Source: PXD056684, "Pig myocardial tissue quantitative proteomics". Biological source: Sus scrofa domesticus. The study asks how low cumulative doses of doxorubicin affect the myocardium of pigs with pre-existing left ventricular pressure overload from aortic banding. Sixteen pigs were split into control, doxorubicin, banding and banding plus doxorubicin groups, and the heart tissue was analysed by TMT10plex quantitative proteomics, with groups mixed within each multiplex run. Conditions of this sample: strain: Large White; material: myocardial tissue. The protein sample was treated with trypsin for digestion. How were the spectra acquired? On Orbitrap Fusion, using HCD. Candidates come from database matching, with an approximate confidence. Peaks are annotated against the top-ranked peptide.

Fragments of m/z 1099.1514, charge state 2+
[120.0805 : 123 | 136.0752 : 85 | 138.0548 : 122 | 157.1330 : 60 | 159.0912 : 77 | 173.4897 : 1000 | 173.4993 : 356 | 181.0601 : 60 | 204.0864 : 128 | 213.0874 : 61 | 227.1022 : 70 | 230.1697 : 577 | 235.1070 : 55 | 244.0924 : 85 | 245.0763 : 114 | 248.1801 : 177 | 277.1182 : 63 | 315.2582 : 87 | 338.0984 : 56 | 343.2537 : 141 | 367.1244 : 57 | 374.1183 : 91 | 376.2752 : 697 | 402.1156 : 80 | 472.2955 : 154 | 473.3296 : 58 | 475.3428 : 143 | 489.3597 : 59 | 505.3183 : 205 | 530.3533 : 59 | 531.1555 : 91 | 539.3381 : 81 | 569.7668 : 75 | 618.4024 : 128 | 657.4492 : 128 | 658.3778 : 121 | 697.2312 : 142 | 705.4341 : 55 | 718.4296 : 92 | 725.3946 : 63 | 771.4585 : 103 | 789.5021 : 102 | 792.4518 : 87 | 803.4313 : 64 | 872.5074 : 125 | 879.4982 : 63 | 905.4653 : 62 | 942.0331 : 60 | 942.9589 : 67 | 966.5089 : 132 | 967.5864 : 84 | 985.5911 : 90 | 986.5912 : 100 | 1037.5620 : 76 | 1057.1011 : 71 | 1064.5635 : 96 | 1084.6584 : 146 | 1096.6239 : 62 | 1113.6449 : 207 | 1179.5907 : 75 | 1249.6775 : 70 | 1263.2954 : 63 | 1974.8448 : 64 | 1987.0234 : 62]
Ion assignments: y1 = 376.2752; y2 = 505.3183; y3 = 618.4024; y8 = 1113.6449; b1 = 343.2537; b2 = 472.2955; b3 = 658.3778; b4 = 771.4585; b5 = 872.5074; b6 = 985.5911; b7 = 1084.6584; y8-NH3 = 1096.6239; b6-H2O = 967.5864; a1 = 315.2582; immonium W = 159.0912; intact tag = 230.1697; b6 M+1 = 986.5912
Hits:
  (tmt)-LEWLTLVPNAVNLEK(tmt) - near certain
Calculated mass: 2196.2924 Da
Intensity explained: 38%
Precursor neutral mass: 2196.288 Da